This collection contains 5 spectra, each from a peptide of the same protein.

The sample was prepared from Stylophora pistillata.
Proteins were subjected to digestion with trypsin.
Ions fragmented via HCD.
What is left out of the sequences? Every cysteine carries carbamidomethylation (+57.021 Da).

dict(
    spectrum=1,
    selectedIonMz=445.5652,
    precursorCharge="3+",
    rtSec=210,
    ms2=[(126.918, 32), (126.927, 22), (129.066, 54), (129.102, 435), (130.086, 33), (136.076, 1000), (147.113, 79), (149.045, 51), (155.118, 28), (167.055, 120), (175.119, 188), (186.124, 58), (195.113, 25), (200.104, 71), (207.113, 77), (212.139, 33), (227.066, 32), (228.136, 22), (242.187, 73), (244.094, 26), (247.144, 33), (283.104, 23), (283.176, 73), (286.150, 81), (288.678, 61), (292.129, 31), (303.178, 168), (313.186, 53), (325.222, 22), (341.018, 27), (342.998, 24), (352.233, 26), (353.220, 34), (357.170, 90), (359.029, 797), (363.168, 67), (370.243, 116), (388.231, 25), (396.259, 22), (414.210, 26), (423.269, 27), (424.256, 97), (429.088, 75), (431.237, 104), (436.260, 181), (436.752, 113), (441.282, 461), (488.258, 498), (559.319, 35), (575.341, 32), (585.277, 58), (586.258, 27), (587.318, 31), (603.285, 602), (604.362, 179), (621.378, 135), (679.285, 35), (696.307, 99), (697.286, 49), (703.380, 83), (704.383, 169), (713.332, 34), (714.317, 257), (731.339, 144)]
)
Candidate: KLQAYQDGQQR (prob. 99%)
Labelled peaks:
| m/z | ion |
|---|---|
| 175.119 | y_1 |
| 303.178 | y_2 |
| 431.237 | y_3 |
| 488.258 | y_4 |
| 603.285 | y_5 |
| 731.339 | y_6 |
| 242.187 | b_2 |
| 370.243 | b_3 |
| 441.282 | b_4 |
| 286.150 | y_2-NH3 |
| 414.210 | y_3-NH3 |
| 585.277 | y_5-H2O |
| 586.258 | y_5-NH3 |
| 713.332 | y_6-H2O |
| 714.317 | y_6-NH3 |
| 357.170 | y_6-H2O++ |
| 352.233 | b_3-H2O |
| 353.220 | b_3-NH3 |
| 423.269 | b_4-H2O |
| 424.256 | b_4-NH3 |
| 212.139 | b_4-H2O++ |
| 587.318 | b_5-NH3 |
| 200.104 | int. QA |
| 244.094 | int. QD |
| 292.129 | int. YQ |
| 313.186 | int. LQA |
| 363.168 | int. QAY |
| 136.076 | imm Y |

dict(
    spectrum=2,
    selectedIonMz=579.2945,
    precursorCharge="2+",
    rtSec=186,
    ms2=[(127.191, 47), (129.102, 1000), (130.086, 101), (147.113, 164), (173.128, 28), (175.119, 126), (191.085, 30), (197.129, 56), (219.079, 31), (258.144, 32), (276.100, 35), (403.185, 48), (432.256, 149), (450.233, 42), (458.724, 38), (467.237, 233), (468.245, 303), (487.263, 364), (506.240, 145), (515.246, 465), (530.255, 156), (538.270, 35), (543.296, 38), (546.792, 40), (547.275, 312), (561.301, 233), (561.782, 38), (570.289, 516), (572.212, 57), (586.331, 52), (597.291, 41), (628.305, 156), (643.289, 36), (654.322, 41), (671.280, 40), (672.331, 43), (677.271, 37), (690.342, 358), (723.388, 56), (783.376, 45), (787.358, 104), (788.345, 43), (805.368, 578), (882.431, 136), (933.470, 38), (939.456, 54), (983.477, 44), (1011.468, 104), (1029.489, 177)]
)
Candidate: [Gln->pyro-Glu]-QLKDEEREK (prob. 99%)
Labelled peaks:
| m/z | ion |
|---|---|
| 147.113 | y_1 |
| 432.256 | y_3 |
| 561.301 | y_4 |
| 690.342 | y_5 |
| 805.368 | y_6 |
| 403.185 | y_6++ |
| 933.470 | y_7 |
| 467.237 | y_7++ |
| 468.245 | b_4 |
| 597.291 | b_5 |
| 882.431 | b_7 |
| 1011.468 | b_8 |
| 506.240 | b_8++ |
| 129.102 | y_1-H2O |
| 130.086 | y_1-NH3 |
| 258.144 | y_2-H2O |
| 672.331 | y_5-H2O |
| 787.358 | y_6-H2O |
| 788.345 | y_6-NH3 |
| 458.724 | y_7-NH3++ |
| 450.233 | b_4-H2O |
| 197.129 | a_2 |
| 983.477 | a_8 |
| 570.289 | precursor-H2O++ |

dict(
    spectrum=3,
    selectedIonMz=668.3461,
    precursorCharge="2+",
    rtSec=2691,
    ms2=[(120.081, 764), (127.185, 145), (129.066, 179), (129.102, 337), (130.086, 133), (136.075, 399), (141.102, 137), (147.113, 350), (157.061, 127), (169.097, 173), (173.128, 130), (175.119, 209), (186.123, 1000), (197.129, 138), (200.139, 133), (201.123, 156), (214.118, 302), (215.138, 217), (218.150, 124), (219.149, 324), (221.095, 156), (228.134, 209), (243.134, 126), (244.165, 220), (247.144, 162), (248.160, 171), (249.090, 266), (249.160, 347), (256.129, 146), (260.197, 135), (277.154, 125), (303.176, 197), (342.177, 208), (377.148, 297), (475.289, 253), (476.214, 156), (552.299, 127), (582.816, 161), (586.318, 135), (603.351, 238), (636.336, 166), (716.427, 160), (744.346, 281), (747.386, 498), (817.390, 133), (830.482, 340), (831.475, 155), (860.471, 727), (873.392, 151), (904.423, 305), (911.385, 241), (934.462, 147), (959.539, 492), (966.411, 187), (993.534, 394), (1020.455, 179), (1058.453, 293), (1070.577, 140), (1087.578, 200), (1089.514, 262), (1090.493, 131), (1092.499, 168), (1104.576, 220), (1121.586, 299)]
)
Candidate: M[Oxidation]TQVIEQLETK (prob. 99%)
Labelled peaks:
| m/z | ion |
|---|---|
| 147.113 | y_1 |
| 248.160 | y_2 |
| 747.386 | y_6 |
| 860.471 | y_7 |
| 959.539 | y_8 |
| 249.090 | b_2 |
| 377.148 | b_3 |
| 476.214 | b_4 |
| 129.102 | y_1-H2O |
| 130.086 | y_1-NH3 |
| 1070.577 | y_9-NH3 |
| 586.318 | y_10-NH3++ |
| 221.095 | a_2 |

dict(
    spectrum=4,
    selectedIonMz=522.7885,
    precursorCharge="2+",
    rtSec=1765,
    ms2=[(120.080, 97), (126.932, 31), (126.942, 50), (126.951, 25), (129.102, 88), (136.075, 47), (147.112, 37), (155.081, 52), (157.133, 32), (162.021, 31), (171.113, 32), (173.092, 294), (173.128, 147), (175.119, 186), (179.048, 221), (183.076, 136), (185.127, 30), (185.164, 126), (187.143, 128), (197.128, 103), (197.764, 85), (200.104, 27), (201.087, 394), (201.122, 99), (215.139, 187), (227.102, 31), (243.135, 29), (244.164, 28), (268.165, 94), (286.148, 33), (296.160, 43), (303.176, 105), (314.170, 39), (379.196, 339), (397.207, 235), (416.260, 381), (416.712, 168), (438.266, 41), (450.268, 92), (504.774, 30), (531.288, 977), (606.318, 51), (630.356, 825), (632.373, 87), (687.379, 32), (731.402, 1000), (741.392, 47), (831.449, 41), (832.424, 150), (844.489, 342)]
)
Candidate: EALTVDLQR (prob. 99%)
Labelled peaks:
| m/z | ion |
|---|---|
| 175.119 | y_1 |
| 303.176 | y_2 |
| 416.260 | y_3 |
| 531.288 | y_4 |
| 630.356 | y_5 |
| 731.402 | y_6 |
| 844.489 | y_7 |
| 201.087 | b_2 |
| 314.170 | b_3 |
| 286.148 | y_2-NH3 |
| 183.076 | b_2-H2O |
| 296.160 | b_3-H2O |
| 397.207 | b_4-H2O |
| 173.092 | a_2 |
| 157.133 | int. AL-CO |
| 173.128 | int. TV-CO |
| 185.127 | int. AL |
| 187.143 | int. LT-CO |
| 197.128 | int. LT-H2O |
| 201.122 | int. TV |
| 215.139 | int. LT |

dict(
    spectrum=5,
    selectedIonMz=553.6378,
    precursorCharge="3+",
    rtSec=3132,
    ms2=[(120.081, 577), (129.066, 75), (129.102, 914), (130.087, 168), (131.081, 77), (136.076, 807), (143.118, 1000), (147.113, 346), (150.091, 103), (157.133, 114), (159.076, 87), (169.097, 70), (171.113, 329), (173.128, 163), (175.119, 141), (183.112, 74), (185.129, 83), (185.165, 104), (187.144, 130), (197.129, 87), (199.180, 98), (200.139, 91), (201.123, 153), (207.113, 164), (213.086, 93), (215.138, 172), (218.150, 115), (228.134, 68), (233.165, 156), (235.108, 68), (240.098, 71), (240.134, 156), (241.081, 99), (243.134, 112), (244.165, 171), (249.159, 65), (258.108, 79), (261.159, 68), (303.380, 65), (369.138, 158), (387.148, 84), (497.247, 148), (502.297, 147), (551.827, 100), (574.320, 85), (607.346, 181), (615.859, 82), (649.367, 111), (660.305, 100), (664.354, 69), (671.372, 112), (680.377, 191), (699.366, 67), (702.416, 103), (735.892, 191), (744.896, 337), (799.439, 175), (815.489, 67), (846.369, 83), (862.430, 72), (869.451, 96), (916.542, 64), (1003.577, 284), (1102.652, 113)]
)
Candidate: GLEEQVSTLKDQLAK (prob. 99%)
Labelled peaks:
| m/z | ion |
|---|---|
| 147.113 | y_1 |
| 218.150 | y_2 |
| 574.320 | y_5 |
| 702.416 | y_6 |
| 815.489 | y_7 |
| 916.542 | y_8 |
| 1003.577 | y_9 |
| 502.297 | y_9++ |
| 1102.652 | y_10 |
| 551.827 | y_10++ |
| 615.859 | y_11++ |
| 680.377 | y_12++ |
| 744.896 | y_13++ |
| 171.113 | b_2 |
| 129.102 | y_1-H2O |
| 130.087 | y_1-NH3 |
| 200.139 | y_2-H2O |
| 201.123 | y_2-NH3 |
| 607.346 | y_11-NH3++ |
| 671.372 | y_12-H2O++ |
| 735.892 | y_13-H2O++ |
| 143.118 | a_2 |
| 369.138 | int. EEQ-H2O |
| 387.148 | int. EEQ |

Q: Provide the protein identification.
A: Rootletin (CROCC, A0A2B4S4W2).